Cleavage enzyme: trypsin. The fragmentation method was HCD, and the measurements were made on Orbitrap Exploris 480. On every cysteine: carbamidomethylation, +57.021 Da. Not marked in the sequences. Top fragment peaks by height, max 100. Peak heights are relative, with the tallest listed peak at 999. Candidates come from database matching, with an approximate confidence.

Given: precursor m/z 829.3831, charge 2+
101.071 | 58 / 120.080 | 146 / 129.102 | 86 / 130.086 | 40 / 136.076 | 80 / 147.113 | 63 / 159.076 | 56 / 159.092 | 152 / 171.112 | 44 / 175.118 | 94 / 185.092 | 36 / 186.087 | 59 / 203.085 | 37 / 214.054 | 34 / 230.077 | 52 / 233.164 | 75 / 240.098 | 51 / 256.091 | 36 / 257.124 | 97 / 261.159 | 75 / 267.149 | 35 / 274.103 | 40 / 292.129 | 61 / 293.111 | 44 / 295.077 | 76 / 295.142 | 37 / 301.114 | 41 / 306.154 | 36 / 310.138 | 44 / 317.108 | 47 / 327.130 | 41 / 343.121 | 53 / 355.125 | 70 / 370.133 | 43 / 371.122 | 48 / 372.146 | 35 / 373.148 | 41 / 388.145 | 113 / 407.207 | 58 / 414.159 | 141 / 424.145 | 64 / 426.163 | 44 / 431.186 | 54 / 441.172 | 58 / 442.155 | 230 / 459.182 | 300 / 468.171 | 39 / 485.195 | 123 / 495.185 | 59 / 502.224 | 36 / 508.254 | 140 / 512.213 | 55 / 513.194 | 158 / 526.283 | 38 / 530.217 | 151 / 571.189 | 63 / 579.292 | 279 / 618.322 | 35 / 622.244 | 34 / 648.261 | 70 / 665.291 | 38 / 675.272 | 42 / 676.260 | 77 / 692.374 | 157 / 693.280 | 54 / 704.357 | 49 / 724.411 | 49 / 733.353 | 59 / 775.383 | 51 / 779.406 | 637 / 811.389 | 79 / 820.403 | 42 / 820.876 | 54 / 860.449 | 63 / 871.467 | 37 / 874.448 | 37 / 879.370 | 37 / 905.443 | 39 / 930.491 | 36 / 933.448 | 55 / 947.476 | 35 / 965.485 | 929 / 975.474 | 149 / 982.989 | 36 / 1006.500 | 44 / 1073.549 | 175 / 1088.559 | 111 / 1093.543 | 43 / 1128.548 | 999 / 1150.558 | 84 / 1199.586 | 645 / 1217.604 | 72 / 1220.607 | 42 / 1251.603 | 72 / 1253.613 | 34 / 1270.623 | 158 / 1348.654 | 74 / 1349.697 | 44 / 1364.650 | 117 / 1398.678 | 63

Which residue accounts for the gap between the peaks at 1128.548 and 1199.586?
The distance between the peaks is 71.038, which fits the residue mass of alanine (A), 71.037.

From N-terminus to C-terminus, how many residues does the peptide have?
15 residues long.

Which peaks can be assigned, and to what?
175.118: y1 +R, 306.154: y2 +M, 407.207: y3 +T, 508.254: y4 +T, 579.292: y5 +A, 692.374: y6 +I, 779.406: y7 +S, 965.485: y8 +W, 1128.548: y9 +Y, 1199.586: y10 +A, 1270.623: y11 +A, 159.076: b2 +AS, 274.103: b3 +D, 388.145: b4 +N, 459.182: b5 +A, 530.217: b6 +A, 693.280: b7 +Y, 879.370: b8 +W, 947.476: y8-H2O, 256.091: b3-H2O, 370.133: b4-H2O, 371.122: b4-NH3, 441.172: b5-H2O, 442.155: b5-NH3, 512.213: b6-H2O, 513.194: b6-NH3, 675.272: b7-H2O, 676.260: b7-NH3, 431.186: a5, 502.224: a6, 665.291: a7, 820.876: precursor-NH3^2, 186.087: NA internal, 230.077: DN internal, 257.124: NAA internal, 301.114: DNA internal, 317.108: SDN internal, 136.076: imm Y, 159.092: imm W

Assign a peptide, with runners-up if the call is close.
ASDNAAYWSIATTMR
Match confidence: high, 99%
Probable second peptide in the scan: KISTSEEVAQVGTISANGDKQVGLDIAEAMQK (4+), giving 147.113: y1, 775.383: b7, 874.448: b8, 905.443: y8, 1073.549: b10